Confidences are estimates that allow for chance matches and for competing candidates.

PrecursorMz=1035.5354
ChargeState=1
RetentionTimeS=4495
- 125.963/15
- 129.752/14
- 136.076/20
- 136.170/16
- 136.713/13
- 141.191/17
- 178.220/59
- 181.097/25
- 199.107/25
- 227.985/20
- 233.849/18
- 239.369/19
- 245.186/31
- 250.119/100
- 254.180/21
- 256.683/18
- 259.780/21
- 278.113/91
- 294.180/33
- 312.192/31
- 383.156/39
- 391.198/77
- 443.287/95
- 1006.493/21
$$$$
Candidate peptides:
  NYISDPTIL [0.99]
PTMs: none
Formula: C47H74N10O16
Mass error: -0.3 ppm
Share of listed intensity explained: 63%
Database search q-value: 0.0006
Protein's organism: Homo sapiens
Order not shown by the fragments: N1-Y2, S4-D5, P6-T7
Fragment ions: 250.12 a2, 443.29 y4, 278.11 b2, 391.20 b3, 294.18 internal PTI-H2O, 312.19 internal PTI, 245.19 y2, 181.10 internal PT-H2O, 199.11 internal PT, 136.08 Y immonium

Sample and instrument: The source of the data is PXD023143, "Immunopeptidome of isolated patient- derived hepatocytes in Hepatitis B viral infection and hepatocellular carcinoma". Material from Homo sapiens was analysed. Recorded for this sample: extract: HLA-I bound peptides (immunoprecipitation). No protease step here; the peptides were measured undigested. Instrument: Orbitrap Fusion Lumos (fragmentation by HCD).